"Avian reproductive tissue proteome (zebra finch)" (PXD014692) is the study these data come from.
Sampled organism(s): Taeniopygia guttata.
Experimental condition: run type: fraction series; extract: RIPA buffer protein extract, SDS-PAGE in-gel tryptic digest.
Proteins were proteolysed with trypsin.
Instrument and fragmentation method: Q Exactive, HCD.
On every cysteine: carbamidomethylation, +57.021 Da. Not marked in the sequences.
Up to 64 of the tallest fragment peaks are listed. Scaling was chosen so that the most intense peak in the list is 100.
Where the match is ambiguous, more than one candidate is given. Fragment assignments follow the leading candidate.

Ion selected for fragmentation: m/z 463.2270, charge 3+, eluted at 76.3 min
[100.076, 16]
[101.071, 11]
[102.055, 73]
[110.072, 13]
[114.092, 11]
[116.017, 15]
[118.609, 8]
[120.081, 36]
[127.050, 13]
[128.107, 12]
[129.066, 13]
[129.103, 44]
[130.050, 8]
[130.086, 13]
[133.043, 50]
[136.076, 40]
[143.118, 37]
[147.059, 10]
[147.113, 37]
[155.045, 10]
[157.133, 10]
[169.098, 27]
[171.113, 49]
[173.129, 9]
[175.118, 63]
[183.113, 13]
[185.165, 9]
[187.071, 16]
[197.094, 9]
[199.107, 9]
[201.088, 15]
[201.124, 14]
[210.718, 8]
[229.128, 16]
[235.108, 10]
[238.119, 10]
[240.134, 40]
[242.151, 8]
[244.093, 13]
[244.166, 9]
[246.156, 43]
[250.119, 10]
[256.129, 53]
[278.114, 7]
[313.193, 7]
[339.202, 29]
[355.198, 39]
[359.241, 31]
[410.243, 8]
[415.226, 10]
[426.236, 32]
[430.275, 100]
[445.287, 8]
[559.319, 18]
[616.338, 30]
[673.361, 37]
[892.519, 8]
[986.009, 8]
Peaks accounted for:
y1	175.118
y2	246.156
y3	359.241
y4	430.275
y5	559.319
y6	616.338
y7	673.361
b2	256.129
b3	355.198
b4	426.236
y2-NH3	229.128
b2-H2O	238.119
a1	114.092
int(GGE)	244.093
imm(E)	102.055
imm(C(cam))	133.043
Call: [Acetyl]-VNVAECGGEALAR (prob. 90%)
Molecular formula: C56H94N18O21S
Theoretical neutral mass: 1386.6562 Da
Precursor mass error: +2.2 ppm
Intensity explained: 47%
Bonds covered: 10 of 12
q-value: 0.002